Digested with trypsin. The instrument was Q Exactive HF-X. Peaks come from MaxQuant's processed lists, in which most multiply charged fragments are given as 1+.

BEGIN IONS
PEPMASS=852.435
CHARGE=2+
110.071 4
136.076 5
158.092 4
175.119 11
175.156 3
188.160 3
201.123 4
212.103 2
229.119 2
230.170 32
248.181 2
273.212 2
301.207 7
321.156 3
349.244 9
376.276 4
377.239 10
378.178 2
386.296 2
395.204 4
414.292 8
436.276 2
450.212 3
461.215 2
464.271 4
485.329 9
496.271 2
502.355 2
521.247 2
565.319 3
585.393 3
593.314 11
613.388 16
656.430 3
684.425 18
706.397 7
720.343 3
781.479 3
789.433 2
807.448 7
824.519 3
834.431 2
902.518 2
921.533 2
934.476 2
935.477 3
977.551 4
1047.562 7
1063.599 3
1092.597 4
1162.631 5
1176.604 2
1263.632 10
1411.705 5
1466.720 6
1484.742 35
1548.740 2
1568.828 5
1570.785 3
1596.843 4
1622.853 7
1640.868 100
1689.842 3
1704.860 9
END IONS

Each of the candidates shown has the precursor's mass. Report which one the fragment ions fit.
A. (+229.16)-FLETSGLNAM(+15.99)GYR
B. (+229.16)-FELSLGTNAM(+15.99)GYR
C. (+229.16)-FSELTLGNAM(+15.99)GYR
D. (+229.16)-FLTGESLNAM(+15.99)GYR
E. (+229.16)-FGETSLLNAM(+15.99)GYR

Answer: C ((+229.16)-FSELTLGNAM(+15.99)GYR). The counts of b and y ions that match are 6 for A, 6 for B, 9 for C, 5 for D and 5 for E.

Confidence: 99%
Fragment matches:
Imm-Y	136.076
y1-NH3	158.092
y1	175.119
intact tag	230.170
y2-NH3	321.156
a1	349.244
b1	377.239
y3-NH3	378.178
y3	395.204
a2	436.276
b2	464.271
a3	565.319
b3	593.314
b4	706.397
y7-CH4SO	720.343
b5-H2O	789.433
b5	807.448
b6-H2O	902.518
y9-CH4SO	934.476
b7	977.551
y10-CH4SO	1047.562
b9	1162.631
y11-CH4SO	1176.604
y12-CH4SO	1263.632